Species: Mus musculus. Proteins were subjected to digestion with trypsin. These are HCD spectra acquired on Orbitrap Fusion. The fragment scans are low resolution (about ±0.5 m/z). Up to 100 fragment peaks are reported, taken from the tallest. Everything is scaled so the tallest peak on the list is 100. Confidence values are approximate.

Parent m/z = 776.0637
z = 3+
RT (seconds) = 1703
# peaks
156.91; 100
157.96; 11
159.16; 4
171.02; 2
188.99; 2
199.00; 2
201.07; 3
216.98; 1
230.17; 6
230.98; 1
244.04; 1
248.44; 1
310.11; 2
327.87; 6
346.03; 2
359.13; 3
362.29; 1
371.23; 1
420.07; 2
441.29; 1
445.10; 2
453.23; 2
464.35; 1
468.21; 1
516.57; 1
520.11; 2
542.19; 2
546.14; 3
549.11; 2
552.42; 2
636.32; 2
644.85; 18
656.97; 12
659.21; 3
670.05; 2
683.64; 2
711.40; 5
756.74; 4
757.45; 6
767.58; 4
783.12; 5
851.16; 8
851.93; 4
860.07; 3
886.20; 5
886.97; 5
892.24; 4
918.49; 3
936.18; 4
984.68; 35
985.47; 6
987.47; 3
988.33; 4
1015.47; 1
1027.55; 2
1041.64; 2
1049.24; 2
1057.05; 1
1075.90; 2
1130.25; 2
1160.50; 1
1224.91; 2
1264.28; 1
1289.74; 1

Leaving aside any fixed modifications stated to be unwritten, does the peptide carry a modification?
No modification to report.

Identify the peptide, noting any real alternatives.
SAAEPVASTPASRIQQTGNTSPR
Estimated confidence: 99%

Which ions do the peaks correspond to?
y1-18: 156.91
b3: 230.17
y11^3: 420.07
y19^3: 656.97
b14^2: 670.05
y14^2: 756.74
y16^2: 851.16
y18^2: 936.18
y19^2 or b20^2: 984.68
y9: 988.33